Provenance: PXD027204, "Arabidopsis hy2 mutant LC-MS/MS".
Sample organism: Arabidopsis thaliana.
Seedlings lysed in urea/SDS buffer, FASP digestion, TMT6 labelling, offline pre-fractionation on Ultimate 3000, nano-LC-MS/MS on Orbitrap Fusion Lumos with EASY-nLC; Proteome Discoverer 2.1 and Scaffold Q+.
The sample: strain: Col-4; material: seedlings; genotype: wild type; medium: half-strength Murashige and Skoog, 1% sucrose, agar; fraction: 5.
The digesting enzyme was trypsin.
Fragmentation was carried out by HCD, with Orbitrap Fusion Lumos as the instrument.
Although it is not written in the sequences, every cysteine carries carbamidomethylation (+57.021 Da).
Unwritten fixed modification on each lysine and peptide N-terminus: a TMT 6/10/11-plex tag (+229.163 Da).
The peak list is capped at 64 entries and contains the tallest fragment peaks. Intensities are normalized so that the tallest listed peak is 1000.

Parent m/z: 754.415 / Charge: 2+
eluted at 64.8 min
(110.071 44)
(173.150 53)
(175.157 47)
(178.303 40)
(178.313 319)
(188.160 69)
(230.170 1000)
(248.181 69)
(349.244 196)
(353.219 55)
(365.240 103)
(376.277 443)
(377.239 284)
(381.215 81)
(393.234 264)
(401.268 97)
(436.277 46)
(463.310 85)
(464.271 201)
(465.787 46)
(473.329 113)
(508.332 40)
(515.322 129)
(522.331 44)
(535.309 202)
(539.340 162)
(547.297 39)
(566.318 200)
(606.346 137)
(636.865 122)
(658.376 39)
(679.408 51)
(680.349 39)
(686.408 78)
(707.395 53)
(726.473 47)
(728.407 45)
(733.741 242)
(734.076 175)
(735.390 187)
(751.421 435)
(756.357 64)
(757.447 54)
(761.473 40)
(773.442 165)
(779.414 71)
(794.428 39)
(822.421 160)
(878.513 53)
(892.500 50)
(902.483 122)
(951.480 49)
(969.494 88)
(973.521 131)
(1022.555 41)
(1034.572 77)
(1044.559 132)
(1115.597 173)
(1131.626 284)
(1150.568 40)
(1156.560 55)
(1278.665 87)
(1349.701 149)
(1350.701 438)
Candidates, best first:
1) YAAAESFYK	firm, 99%
Calculated mass: 1506.8124 Da; Backbone bonds with an ion: 8 of 8; Neutral mass: 1506.815 Da; Order not shown by the fragments: none
What each peak is:
tag ion	230.170
a(1)	365.240
y(1)	376.277
b(1)	393.234
a(2)	436.277
b(2)	464.271
b(3)	535.309
y(2)	539.340
b(4)	606.346
y(3)	686.408
a(5)	707.395
b(5)	735.390
y(4)	773.442
a(6)	794.428
b(6)	822.421
y(5)	902.483
b(7)-H2O	951.480
b(7)	969.494
y(6)	973.521
y(7)	1044.559
y(8)	1115.597
Looks chimeric with: FPPSVPYDK (2+, m/z 754.43): b(4) 658.376, y(4) 751.421, b(5) 757.447, y(7) 1034.572, y(8) 1131.626